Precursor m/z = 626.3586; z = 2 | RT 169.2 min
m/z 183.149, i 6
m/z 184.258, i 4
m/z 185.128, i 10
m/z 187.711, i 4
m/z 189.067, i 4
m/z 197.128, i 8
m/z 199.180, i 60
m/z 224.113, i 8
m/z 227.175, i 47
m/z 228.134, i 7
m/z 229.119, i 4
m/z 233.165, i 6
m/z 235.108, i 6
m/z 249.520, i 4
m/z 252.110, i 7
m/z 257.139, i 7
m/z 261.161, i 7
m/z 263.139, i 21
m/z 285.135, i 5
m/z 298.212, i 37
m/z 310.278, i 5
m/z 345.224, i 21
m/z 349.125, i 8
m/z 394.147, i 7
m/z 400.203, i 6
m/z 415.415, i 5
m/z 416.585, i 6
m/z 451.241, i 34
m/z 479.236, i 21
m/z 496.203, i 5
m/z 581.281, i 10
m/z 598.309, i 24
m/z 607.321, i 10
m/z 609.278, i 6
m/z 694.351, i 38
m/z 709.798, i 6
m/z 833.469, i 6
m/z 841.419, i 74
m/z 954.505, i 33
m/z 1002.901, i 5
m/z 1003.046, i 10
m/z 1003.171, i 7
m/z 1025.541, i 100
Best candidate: LIALFSFDAVR
Certainty: almost certain
Mods: none; Molecular formula: C60H94N14O15; Error: +0.3 ppm; Protein match: Tetratricopeptide repeat protein (CT0071, Q8KG97); Location: 8-18; Precursor neutral mass: 1250.703 Da; Peptide ends: one end was not made by the enzyme; Order not fixed by the main ion series: F7-D8, A9-R11
Matched peaks:
185.13 → IA internal
199.18 → a2
227.18 → b2
233.17 → LF-CO internal
235.11 → FS internal
261.16 → LF internal
298.21 → b3
345.22 → y3
607.32 → y5
694.35 → y6
841.42 → y7
954.51 → y8
1025.54 → y9

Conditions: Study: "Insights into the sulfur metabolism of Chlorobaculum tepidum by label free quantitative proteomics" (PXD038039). Sampled organism(s): Chlorobaculum tepidum TLS. Recorded for this sample: material: whole cell lysate; time: 40 hours post incubation. Digested with trypsin. Ions fragmented via HCD.